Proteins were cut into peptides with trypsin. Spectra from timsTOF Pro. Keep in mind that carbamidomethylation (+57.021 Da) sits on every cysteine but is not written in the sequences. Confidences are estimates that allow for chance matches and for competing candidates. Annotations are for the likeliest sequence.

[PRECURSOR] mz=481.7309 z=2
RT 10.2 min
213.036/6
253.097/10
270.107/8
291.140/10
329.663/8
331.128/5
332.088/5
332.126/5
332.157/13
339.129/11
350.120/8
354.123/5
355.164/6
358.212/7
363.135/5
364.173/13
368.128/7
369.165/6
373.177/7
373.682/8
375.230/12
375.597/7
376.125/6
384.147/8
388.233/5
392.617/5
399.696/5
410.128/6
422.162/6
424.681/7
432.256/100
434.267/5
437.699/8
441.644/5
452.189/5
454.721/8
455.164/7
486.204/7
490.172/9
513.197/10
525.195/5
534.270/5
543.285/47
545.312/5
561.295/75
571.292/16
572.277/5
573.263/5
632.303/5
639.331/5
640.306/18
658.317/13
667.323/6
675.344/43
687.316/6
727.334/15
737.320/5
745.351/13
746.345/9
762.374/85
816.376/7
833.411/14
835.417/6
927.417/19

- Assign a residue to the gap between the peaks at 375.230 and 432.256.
  The spacing comes out at 57.026. That corresponds to glycine (G), residue mass 57.021.

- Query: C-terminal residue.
  R = arginine.

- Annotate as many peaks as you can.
  y_4 432.256; y_7 762.374; y_5 561.295; y_5-H2O 543.285; y_6 675.344; y_8 833.411; y_6-NH3 658.317; y_7-NH3 745.351; y_3 375.230; b_5-H2O 513.197; b_4-H2O 384.147; b_3-H2O 270.107; y_6-NH3(2+) 329.663; y_7-NH3(2+) 373.177; y_8-NH3 816.376; y_3-NH3 358.212

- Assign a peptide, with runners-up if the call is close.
  EASNEGTVR
Confidence: 0.99

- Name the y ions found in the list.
  y3, y4, y5, y6, y7 and y8.

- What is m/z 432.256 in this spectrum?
  Assignment for m/z 432.256: y_4, i.e. the last 4 residues (GTVR), charge 1+.

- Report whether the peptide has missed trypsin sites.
  None present.

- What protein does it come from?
  DNA-directed RNA polymerase subunit beta' (rpoC, Q9AAU1), residues 946 to 954.